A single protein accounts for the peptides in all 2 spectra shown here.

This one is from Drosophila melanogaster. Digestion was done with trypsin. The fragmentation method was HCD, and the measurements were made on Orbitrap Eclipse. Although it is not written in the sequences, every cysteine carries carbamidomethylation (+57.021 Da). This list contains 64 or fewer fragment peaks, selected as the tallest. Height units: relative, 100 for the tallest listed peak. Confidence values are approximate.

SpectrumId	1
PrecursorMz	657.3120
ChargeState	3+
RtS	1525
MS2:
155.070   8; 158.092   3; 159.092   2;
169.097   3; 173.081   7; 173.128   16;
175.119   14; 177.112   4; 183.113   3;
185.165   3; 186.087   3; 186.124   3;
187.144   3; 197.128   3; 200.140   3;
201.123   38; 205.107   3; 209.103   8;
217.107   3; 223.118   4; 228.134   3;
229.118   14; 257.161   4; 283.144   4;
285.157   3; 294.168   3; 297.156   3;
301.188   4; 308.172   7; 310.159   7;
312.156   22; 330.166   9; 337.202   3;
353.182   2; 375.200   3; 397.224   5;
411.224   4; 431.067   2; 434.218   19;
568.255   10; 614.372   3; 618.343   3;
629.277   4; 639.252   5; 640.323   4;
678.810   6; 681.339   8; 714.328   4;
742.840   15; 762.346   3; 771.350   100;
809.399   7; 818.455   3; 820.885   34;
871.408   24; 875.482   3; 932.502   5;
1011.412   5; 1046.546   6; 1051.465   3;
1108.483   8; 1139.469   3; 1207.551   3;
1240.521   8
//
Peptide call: DLTVGGAVTQCYRDMGAR (99%)
Fragment annotation: {"771.350": "y14^2+", "201.123": "a2", "820.885": "y15^2+", "871.408": "y16^2+", "312.156": "b3-H2O", "434.218": "y4", "742.840": "y13^2+", "175.119": "y1", "229.118": "b2", "330.166": "b3", "1240.521": "y10-NH3", "678.810": "y11^2+", "1011.412": "y8-NH3", "411.224": "b4-H2O", "629.277": "y10^2+", "714.328": "y12^2+", "228.134": "GAV internal", "186.087": "GGA internal", "1139.469": "y9-NH3", "285.157": "VGGA internal", "158.092": "y1-NH3", "762.346": "y14-H2O^2+"}

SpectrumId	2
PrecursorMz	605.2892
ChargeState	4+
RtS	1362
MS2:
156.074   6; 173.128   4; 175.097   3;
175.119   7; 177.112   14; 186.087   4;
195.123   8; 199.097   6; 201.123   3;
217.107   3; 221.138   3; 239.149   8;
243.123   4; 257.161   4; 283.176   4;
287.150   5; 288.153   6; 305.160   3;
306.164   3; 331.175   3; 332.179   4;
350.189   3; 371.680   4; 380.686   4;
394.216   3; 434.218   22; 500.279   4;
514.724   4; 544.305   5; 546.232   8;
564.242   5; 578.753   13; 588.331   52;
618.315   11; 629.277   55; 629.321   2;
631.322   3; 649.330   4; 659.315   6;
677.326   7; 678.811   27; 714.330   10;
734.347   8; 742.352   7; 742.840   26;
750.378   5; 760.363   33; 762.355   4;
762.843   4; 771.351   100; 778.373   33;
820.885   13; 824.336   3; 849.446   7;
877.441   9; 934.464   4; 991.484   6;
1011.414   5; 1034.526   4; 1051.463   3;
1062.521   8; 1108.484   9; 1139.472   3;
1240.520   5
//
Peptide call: EYRDLTVGGAVTQCYRDMGAR (99%)
Fragment annotation: {"771.351": "y14^2+", "629.277": "y10^2+", "778.373": "b6", "760.363": "b6-H2O", "678.811": "y11^2+", "742.840": "y13^2+", "434.218": "y4", "820.885": "y15^2+", "578.753": "y9^2+", "714.330": "y12^2+", "877.441": "b7", "546.232": "b4-H2O", "1062.521": "b10", "677.326": "b5", "849.446": "a7", "175.119": "y1", "991.484": "b9", "659.315": "b5-H2O", "564.242": "b4", "1011.414": "y8-NH3", "1240.520": "y10-NH3", "750.378": "a6", "186.087": "GGA internal", "934.464": "b8", "514.724": "y8^2+", "380.686": "b6-H2O^2+", "173.128": "TV-CO internal", "762.843": "y14-NH3^2+", "1034.526": "a10", "649.330": "a5", "201.123": "TV internal", "1139.472": "y9-NH3"}

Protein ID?
Large ribosomal subunit protein eL20 (RpL18A, P41093).

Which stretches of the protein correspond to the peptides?
EYRDLTVGGAVTQCYRDMGAR (96-116), DLTVGGAVTQCYRDMGAR (99-116).

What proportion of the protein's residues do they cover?
The sequence coverage is 21 of 177 residues, equal to 12%.